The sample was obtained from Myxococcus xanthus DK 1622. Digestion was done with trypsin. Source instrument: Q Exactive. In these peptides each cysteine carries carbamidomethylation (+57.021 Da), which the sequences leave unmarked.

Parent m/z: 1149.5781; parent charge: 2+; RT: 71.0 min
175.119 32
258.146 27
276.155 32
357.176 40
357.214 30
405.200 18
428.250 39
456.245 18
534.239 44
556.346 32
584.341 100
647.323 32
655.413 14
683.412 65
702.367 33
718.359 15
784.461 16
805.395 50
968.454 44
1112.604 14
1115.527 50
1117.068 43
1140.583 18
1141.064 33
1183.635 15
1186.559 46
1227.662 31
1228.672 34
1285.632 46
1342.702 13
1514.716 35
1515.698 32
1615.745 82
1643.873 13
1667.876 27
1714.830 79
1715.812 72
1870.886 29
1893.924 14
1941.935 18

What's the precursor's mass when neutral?
In daltons, 2297.142, from (m/z − 1.00728) × 2.

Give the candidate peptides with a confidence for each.
1) KVEAGVVTNDVAFYSALEEEK | very high, 99%

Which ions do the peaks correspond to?
584.341 is b6, 1615.745 is y14, 1714.830 is y15, 683.412 is b7, 1115.527 is y9, 805.395 is y7, 1285.632 is y11, 1186.559 is y10, 968.454 is y8, 534.239 is y4, 357.176 is int VEAG, 428.250 is b4, 1514.716 is y13, 1141.064 is prec-17^2, 647.323 is y5, 276.155 is y2, 556.346 is a6, 357.214 is b3, 1870.886 is y17, 258.146 is y2-18, 405.200 is y3, 1140.583 is prec-18^2, 1941.935 is y18, 784.461 is b8, 1183.635 is b12, 718.359 is y6, 655.413 is a7, 1893.924 is b18, 1112.604 is b11

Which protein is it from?
DNA-directed RNA polymerase subunit beta (rpoB, Q1D7U3), residues 615 to 635.